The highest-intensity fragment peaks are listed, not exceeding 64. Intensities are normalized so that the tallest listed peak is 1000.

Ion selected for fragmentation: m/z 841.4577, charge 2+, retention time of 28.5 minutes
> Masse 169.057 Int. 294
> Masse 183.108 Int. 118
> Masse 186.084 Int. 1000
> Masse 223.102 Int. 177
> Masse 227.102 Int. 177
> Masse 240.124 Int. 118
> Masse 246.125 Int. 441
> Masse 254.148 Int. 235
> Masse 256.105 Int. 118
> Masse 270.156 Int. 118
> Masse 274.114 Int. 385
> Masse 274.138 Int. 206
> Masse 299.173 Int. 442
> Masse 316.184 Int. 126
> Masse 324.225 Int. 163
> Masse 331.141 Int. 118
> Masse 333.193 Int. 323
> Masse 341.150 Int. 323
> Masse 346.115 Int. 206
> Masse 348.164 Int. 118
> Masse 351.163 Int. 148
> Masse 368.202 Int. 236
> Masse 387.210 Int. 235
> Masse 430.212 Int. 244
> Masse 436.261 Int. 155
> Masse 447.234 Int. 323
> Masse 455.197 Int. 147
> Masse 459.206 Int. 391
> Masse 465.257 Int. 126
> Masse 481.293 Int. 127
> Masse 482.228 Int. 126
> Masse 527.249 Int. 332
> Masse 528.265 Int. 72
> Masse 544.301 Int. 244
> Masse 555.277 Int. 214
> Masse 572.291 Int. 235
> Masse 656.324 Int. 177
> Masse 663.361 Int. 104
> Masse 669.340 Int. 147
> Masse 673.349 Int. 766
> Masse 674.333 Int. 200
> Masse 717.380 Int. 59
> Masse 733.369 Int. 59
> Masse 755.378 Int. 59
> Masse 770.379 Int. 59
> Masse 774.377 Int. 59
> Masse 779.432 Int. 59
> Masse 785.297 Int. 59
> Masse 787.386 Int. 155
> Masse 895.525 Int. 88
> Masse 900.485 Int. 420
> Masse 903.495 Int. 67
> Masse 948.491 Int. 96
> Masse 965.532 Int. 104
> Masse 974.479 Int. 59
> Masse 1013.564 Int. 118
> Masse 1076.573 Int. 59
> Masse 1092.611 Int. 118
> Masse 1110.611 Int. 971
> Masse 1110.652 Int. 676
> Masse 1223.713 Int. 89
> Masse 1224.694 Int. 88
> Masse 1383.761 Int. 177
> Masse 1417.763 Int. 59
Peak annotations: [(186.084, "b2"), (299.173, "b3"), (333.193, "y2"), (341.150, "NPE internal"), (387.210, "IC(+57.02)L internal"), (430.212, "y3-NH3"), (447.234, "y3"), (459.206, "b4"), (572.291, "b5"), (669.340, "b6"), (787.386, "y6"), (895.525, "b8"), (1013.564, "y8"), (1092.611, "y9-H2O"), (1110.611, "y9")]
Hits:
1. GQIC(+57.02)LPIINPENWK | almost certain, 99%
Bonds covered: 8 of 13; Measured neutral mass: 1680.901 Da; Residues the ladder does not order: G1-Q2, N9-E11, W13-K14

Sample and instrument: The material is from Schistosoma haematobium. Proteolysis: trypsin. Instrument | TripleTOF 5600.